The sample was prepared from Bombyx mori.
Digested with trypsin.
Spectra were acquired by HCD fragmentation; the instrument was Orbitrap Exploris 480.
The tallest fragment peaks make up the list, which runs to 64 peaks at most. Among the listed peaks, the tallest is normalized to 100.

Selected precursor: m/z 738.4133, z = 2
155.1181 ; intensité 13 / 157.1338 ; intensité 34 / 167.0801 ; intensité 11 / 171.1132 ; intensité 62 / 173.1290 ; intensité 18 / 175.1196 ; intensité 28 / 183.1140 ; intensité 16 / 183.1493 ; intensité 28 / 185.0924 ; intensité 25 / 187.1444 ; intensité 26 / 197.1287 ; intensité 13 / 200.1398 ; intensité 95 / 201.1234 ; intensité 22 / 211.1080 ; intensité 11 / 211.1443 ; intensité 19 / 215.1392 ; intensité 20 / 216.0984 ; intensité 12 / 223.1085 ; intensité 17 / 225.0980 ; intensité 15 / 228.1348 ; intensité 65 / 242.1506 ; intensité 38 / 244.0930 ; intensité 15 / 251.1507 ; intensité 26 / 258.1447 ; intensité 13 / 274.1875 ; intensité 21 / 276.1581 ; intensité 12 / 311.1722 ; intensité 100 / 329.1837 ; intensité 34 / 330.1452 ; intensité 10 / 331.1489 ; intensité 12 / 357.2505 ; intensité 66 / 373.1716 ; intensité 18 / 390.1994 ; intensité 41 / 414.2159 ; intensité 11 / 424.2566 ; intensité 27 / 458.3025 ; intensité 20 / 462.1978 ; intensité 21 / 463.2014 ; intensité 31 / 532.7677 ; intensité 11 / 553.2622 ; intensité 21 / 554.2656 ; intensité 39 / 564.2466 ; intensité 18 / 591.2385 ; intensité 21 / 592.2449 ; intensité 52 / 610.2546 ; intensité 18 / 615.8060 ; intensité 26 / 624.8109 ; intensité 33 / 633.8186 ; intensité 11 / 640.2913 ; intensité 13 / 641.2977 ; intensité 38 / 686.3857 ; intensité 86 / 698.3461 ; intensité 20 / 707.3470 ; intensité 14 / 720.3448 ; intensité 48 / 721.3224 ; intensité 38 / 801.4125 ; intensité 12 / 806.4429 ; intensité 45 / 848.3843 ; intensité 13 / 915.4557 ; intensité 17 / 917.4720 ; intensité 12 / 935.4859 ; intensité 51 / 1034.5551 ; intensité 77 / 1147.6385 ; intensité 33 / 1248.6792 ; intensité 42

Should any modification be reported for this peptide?
No.

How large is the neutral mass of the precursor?
1474.812 Da. Working: subtract the proton mass 1.00728 from the m/z, then multiply by 2.

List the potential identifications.
NLTIVEGSGFTPLK (probable)

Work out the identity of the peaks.
| m/z | ion |
|---|---|
| 357.2505 | y3+ |
| 458.3025 | y4+ |
| 806.4429 | y8+ |
| 935.4859 | y9+ |
| 1034.5551 | y10+ |
| 1147.6385 | y11+ |
| 1248.6792 | y12+ |
| 228.1348 | b2+ |
| 329.1837 | b3+ |
| 917.4720 | y9-H2O+ |
| 211.1080 | b2-NH3+ |
| 311.1722 | b3-H2O+ |
| 424.2566 | b4-H2O+ |
| 200.1398 | a2+ |
| 373.1716 | internal-VEGS |

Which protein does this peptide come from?
26S proteasome non-ATPase regulatory subunit 1 (A0A8R2AM35), residues 934 to 947.